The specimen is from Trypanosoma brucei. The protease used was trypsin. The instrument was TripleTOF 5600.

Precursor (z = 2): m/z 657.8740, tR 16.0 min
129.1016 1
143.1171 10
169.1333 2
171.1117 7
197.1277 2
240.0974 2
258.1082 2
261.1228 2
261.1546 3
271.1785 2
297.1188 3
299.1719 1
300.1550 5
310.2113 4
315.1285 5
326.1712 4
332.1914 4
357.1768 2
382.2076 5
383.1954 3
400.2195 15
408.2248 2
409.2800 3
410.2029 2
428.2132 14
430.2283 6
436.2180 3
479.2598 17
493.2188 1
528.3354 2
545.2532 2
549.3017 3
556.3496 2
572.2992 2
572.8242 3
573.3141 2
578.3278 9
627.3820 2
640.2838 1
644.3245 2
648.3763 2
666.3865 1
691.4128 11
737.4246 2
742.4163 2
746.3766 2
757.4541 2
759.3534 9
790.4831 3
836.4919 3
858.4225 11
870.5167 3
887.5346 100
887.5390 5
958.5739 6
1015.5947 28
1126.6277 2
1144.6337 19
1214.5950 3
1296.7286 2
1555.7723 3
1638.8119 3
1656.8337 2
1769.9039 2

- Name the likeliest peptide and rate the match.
  GIEGAPVLVFANK
Certainty: near certain
Competing matches: nothing close

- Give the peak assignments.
  y2 = 261.1546, y3 = 332.1914, y4 = 479.2598, y5 = 578.3278, y6 = 691.4128, y7 = 790.4831, y8 = 887.5346, y9 = 958.5739, y10 = 1015.5947, y11 = 1144.6337, y11^2+ = 572.8242, b2 = 171.1117, b3 = 300.1550, b4 = 357.1768, b5 = 428.2132, b8 = 737.4246, b9 = 836.4919, y1-H2O = 129.1016, y8-NH3 = 870.5167, y11-H2O = 1126.6277, b5-H2O = 410.2029, a2 = 143.1171, a5 = 400.2195, int PV-CO = 169.1333, int PV = 197.1277, int EGA-H2O = 240.0974, int EGA = 258.1082, int PVL = 310.2113, int PVLV = 409.2800, int PVLVF = 556.3496, int PVLVFA = 627.3820